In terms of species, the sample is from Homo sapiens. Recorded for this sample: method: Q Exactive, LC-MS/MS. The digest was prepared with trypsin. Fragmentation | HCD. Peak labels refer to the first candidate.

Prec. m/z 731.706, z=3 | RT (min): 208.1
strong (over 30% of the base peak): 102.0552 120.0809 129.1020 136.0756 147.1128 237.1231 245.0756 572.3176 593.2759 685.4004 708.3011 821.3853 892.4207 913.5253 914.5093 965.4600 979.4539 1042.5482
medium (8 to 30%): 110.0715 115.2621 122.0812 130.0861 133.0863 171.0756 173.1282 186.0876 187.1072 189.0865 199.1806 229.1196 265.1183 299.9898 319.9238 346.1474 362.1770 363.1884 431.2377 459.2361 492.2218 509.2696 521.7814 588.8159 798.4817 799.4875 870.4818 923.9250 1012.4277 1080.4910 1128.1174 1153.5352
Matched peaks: 147.1128 [y(1) +K], 363.1884 [y(3) +SE], 492.2218 [y(4) +E], 593.2759 [y(5) +T], 708.3011 [y(6) +D], 821.3853 [y(7) +L], 892.4207 [y(8) +A], 979.4539 [y(9) +S], 1080.4910 [y(10) +T], 346.1474 [b(3) +[Gln->pyro-Glu]-QPH], 459.2361 [b(4) +I], 572.3176 [b(5) +L], 685.4004 [b(6) +L], 798.4817 [b(7) +L], 913.5253 [b(8) +D], 1042.5482 [b(9) +E], 521.7814 [b(9)++], 129.1020 [y(1)-H2O], 130.0861 [y(1)-NH3], 431.2377 [a(4)], 171.0756 [internal TS-H2O], 189.0865 [internal TS], 229.1196 [internal LD], 245.0756 [internal DE], 102.0552 [imm(E)], 110.0715 [imm(H)]
Rank 1: [Gln->pyro-Glu]-QPHILLLDEATSALDTESEK
Certainty: 90%
Other candidates: none close
Formula: C95H153N23O36
Monoisotopic mass: 2192.0849 Da
Share of listed intensity explained: 65%
Cleavages seen: 16 of 19
From protein: ATP-dependent translocase ABCB1 (ABCB1, P08183)
Position in protein: 1193-1212
Observed mass: 2192.096 Da
Residues the ladder does not order: Q1-H3, S18-E19